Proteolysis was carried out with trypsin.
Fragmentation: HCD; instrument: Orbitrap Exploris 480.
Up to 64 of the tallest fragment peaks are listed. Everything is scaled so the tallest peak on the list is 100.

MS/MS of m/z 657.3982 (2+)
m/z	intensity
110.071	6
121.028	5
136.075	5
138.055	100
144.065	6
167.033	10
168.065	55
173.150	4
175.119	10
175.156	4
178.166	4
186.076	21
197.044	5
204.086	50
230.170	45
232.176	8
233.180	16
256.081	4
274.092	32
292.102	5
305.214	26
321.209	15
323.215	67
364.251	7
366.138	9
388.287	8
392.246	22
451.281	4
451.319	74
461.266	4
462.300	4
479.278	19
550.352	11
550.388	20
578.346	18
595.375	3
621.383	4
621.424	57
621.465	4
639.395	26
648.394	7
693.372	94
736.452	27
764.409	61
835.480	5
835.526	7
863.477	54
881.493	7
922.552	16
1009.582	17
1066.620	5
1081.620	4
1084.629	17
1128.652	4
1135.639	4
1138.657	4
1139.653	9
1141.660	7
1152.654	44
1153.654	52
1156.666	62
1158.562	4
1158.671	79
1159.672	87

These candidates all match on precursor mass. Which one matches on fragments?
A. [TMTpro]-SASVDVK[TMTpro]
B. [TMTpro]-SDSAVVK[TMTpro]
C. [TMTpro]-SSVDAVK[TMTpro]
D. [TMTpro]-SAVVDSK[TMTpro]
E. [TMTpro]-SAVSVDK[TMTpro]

Final answer: C, [TMTpro]-SSVDAVK[TMTpro]. Matched b and y ion counts: 6 for A, 6 for B, 12 for C, 4 for D and 4 for E.

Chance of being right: 0.99
Matched peaks: 305.214 = whole tag; 364.251 = a1; 392.246 = b1; 451.281 = a2; 451.319 = y1; 461.266 = b2-H2O; 479.278 = b2; 550.352 = a3; 550.388 = y2; 578.346 = b3; 621.424 = y3; 648.394 = precursor-H2O 2+; 693.372 = b4; 736.452 = y4; 764.409 = b5; 835.480 = a6; 835.526 = y5; 863.477 = b6; 922.552 = y6